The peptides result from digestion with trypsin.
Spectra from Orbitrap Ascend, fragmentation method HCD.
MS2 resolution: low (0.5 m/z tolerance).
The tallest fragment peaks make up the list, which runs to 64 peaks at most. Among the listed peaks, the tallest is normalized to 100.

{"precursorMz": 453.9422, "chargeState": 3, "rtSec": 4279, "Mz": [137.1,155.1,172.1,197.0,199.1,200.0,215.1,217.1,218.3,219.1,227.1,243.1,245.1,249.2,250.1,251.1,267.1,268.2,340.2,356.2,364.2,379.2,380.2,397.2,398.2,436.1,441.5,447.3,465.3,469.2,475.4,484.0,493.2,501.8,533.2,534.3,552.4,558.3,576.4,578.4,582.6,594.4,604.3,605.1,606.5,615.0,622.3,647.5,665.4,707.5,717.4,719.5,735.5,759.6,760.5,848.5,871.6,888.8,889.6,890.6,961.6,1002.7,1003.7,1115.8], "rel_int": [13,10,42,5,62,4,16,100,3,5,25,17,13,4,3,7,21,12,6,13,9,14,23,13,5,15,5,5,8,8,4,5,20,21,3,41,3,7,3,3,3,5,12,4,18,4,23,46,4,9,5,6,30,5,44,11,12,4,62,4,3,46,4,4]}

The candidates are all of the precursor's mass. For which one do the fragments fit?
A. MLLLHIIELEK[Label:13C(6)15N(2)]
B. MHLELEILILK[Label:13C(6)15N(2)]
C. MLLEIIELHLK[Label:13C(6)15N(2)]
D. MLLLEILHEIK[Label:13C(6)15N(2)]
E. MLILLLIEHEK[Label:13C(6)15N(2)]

Answer: D

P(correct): 99%
Annotation: y1-H2O+ = 137.1, y1+ = 155.1, y3++ = 199.1, a2+ = 217.1, b2-H2O+ = 227.1, b2+ = 245.1, b3-H2O+ = 340.2, y3-H2O+ = 379.2, y3-NH3+ = 380.2, y3+ = 397.2, y8++ = 501.8, y4+ = 534.3, y9++ = 558.3, b10-H2O++ = 594.4, y10++ = 615.0, y5+ = 647.5, y6+ = 760.5, y7-H2O+ = 871.6, y7+ = 889.6, y7+ 13C = 890.6, y8+ = 1002.7, y8+ 13C = 1003.7, y9+ = 1115.8